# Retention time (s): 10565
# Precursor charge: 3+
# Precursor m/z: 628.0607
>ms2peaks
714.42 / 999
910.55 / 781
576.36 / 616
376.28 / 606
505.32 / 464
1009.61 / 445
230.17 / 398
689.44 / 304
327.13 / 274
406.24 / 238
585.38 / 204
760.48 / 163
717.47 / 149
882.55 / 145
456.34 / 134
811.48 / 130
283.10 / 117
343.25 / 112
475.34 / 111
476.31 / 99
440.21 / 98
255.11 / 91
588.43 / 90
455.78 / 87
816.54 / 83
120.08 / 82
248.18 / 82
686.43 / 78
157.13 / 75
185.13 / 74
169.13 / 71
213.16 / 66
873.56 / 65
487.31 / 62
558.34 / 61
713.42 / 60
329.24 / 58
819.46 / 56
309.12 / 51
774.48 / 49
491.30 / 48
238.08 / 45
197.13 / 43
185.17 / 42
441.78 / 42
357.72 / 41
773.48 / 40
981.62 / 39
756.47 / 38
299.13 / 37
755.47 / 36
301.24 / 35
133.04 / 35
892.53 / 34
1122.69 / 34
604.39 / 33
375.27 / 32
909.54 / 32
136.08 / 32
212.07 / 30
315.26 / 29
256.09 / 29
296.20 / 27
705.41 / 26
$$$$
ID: [TMT6plex]-LLEEPVVLALAEK[TMT6plex]
Conf.: 99%
Mods: a TMT 6/10/11-plex tag on the N-terminus and a TMT 6/10/11-plex tag on K13
Elemental formula: C82[13C]8H154N16[15N]2O24
Calculated monoisotopic mass: 1881.1592 Da
Explained intensity: 72%
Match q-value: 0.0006
Protein's organism: Homo sapiens
Measured neutral mass: 1881.160 Da
Specificity: one end was not made by the enzyme
Labelled peaks: 376.28 = y1 | 505.32 = y2 | 576.36 = y3 | 689.44 = y4 | 760.48 = y5 | 873.56 = y6 | 343.25 = b1 | 456.34 = b2 | 585.38 = b3 | 714.42 = b4 | 811.48 = b5 | 910.55 = b6 | 1009.61 = b7 | 1122.69 = b8 | 487.31 = y2-H2O | 558.34 = y3-H2O | 705.41 = y11-NH3++ | 892.53 = b6-H2O | 315.26 = a1 | 686.43 = a4 | 882.55 = a6 | 981.62 = a7 | 157.13 = int. LA-CO | 169.13 = int. PV-CO | 185.13 = int. LA | 185.17 = int. VL-CO | 197.13 = int. PV | 213.16 = int. VL | 296.20 = int. PVV | 230.17 = cleaved tag

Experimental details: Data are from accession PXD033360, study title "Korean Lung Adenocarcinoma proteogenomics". Sample from Homo sapiens. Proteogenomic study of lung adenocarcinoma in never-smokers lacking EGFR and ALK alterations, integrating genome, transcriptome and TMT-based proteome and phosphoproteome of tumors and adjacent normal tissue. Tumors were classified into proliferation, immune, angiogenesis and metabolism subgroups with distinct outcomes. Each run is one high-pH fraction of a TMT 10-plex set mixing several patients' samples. Sample details: material: lung tissue; clinical group: never-smoker lung adenocarcinoma without EGFR or ALK alteration; extract: tryptic peptides, high-pH reversed-phase fraction, global proteome; fraction: 1. Peptides were produced with trypsin as the protease. Instrument: Q Exactive, HCD.